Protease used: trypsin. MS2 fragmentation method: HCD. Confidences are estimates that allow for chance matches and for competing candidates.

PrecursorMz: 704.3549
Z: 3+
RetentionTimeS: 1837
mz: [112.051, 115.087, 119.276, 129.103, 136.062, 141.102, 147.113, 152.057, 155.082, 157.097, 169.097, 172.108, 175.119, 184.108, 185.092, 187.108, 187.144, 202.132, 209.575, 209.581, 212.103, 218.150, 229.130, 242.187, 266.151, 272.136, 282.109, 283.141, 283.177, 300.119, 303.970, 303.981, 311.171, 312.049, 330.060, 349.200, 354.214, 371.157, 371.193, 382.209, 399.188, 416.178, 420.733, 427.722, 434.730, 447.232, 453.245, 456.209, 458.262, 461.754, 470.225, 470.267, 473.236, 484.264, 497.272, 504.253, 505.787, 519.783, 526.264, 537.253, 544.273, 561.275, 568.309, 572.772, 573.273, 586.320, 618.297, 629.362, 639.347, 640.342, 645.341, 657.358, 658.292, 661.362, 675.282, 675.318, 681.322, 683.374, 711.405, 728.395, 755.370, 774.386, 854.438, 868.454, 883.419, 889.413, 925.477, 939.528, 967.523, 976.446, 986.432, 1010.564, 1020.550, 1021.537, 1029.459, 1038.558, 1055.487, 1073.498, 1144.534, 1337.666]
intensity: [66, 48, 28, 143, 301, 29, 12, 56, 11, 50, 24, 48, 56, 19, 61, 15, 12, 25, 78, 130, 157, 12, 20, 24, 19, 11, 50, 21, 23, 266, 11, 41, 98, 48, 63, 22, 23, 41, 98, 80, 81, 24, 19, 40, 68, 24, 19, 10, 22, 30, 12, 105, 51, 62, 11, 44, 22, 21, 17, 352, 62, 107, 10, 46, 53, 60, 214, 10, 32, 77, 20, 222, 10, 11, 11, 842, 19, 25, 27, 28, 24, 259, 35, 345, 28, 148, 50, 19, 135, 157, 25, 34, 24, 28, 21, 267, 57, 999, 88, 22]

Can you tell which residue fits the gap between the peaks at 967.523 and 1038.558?
The residue matching the gap of 71.035 is alanine (A), residue mass 71.037.

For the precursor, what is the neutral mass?
It comes to 2110.043 Da, via (m/z − 1.00728) × 3.

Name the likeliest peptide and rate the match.
- IKTDGAAPNVAPSDVGGGGGTNR | very high

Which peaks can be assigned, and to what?
175.119 is y1 | 447.232 is y4 | 504.253 is y5 | 561.275 is y6 | 618.297 is y7 | 675.318 is y8 | 774.386 is y9 | 889.413 is y10 | 976.446 is y11 | 1073.498 is y12 | 537.253 is y12++ | 1144.534 is y13 | 572.772 is y13++ | 242.187 is b2 | 458.262 is b4 | 586.320 is b6 | 657.358 is b7 | 868.454 is b9 | 434.730 is b9++ | 967.523 is b10 | 484.264 is b10++ | 1038.558 is b11 | 519.783 is b11++ | 568.309 is b12++ | 1337.666 is b14 | 272.136 is y2-NH3 | 658.292 is y8-NH3 | 1055.487 is y12-H2O | 497.272 is b5-H2O | 639.347 is b7-H2O | 1020.550 is b11-H2O | 1021.537 is b11-NH3 | 629.362 is a7 | 939.528 is a10 | 1010.564 is a11 | 129.103 is internal VG-CO | 141.102 is internal AP-CO | 157.097 is internal VG | 169.097 is internal AP | 184.108 is internal PN-CO | 185.092 is internal PS | 212.103 is internal PN | 282.109 is internal PSD-H2O | 283.141 is internal APN | 300.119 is internal PSD | 311.171 is internal PNV | 371.157 is internal APSD | 382.209 is internal APNV | 399.188 is internal PSDV | 456.209 is internal PSDVG | 573.273 is y13++ 13C

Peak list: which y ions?
y1, y4, y5, y6, y7, y8, y9, y10, y11, y12 and y13.

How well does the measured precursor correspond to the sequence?
m/z calculated: 704.3540. Resulting error: +1.2 ppm.

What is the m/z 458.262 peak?
That's b4 at m/z 458.262, in other words the first 4 residues (IKTD), charge 1+.

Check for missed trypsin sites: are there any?
1, C-terminal to K2.